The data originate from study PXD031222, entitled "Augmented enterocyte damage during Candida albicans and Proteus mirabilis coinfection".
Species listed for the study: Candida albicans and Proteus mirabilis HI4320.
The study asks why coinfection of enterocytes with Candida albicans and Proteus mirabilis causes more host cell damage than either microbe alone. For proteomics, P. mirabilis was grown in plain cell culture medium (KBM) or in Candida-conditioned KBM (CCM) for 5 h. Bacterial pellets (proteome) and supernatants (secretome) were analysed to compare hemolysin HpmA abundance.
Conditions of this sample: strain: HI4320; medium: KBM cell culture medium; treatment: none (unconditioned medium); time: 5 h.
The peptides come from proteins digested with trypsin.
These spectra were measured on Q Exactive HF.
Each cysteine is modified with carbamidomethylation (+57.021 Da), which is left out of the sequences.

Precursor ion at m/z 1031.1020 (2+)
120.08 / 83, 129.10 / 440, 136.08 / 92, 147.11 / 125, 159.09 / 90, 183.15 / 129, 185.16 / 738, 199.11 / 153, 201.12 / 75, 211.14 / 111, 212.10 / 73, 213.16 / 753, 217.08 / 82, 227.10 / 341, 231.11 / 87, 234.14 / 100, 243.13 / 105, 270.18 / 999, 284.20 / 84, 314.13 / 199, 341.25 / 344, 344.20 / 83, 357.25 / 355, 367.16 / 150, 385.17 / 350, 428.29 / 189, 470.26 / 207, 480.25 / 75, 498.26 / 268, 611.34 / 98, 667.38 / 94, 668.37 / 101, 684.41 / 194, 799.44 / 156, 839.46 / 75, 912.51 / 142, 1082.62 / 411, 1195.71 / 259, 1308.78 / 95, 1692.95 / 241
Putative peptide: LVGVPESAILGLIDQQAPIK
Chance of being right: 99%
Alternative assignments: none found
Mods: none
Monoisotopic mass: 2060.1881 Da
Error: +0.6 ppm
Explained intensity: 82%
Cleavages seen: 12 of 19
Protein: DNA-binding protein (PMI1846, B4EZT4)
Observed mass: 2060.189 Da
Residues the ladder does not order: L1-V2, P5-A8, G11-L12, P18-I19
Fragment annotation: y1-18 129.10 | y1 147.11 | PI-28 internal 183.15 | a2 185.16 | PE-28 internal 199.11 | PI internal 211.14 | b2 213.16 | ES internal 217.08 | PE internal 227.10 | b3 270.18 | ILG internal 284.20 | PES internal 314.13 | y3 357.25 | PESA internal 385.17 | y4 428.29 | LIDQ internal 470.26 | PESAI internal 498.26 | PESAIL internal 611.34 | y6-17 667.38 | y6 684.41 | y7 799.44 | y8 912.51 | y10 1082.62 | y11 1195.71 | y12 1308.78 | y16 1692.95